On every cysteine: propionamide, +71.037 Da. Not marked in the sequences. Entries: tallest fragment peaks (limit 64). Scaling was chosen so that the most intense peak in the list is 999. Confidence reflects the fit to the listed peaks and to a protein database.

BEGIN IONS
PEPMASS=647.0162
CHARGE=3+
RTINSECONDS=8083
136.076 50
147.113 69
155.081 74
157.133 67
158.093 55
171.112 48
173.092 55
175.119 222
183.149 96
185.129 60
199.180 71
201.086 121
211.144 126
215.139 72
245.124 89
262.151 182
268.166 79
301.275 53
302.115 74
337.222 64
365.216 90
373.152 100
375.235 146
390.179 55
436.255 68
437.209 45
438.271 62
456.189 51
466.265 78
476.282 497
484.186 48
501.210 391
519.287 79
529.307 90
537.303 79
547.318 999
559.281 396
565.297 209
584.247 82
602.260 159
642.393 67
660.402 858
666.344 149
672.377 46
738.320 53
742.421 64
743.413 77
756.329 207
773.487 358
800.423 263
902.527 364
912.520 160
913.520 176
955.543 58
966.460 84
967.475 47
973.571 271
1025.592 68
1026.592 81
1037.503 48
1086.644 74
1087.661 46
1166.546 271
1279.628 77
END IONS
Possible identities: {"GPM[+15.9949]AQTPGPLAELLATLSR": "secure"}
Mods: oxidation on M3
Elemental formula: C84H143N23O27S
Monoisotopic mass: 1938.0244 Da
Bond coverage: 16 of 18
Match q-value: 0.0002
Precursor neutral mass: 1938.027 Da
Order not shown by the fragments: G1-P2, P7-G8
Peak annotations: 155.081: b2, 157.133: int(LA-CO), 158.093: y1-NH3, 173.092: int(AT), 175.119: y1, 183.149: int(PL-CO), 185.129: int(LA), 201.086: int(AE), 211.144: int(PL), 215.139: int(TL), 245.124: y2-NH3, 262.151: y2, 268.166: int(GPL), 302.115: b3, 365.216: int(PGPL), 373.152: b4, 375.235: y3, 436.255: int(PGPLA), 437.209: b5-CH4SO, 476.282: y4, 484.186: b5-NH3, 501.210: b5, 529.307: y5-H2O, 547.318: y5, 565.297: int(PGPLAE), 584.247: b6-H2O, 602.260: b6, 642.393: y6-H2O, 660.402: y6, 738.320: b8-H2O, 756.329: b8, 773.487: y7, 902.527: y8, 955.543: y9-H2O, 966.460: b10, 973.571: y9, 1037.503: b11, 1086.644: y10, 1166.546: b12, 1279.628: b13

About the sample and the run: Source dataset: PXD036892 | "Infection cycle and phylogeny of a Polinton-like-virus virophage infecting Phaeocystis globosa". Viral lysates: SDS lysis, SDS-PAGE and in-gel trypsin digestion, 60 min gradient. Cells: SDS lysis, bead beating and sonication, S-Trap in-solution trypsin digestion, 120 min gradient. Nano-LC-MS/MS on Q Exactive Plus or HF, positive mode, data-dependent HCD. Experimental condition: method: Q Exactive HF. The digest was prepared with trypsin. Fragmentation mode: HCD.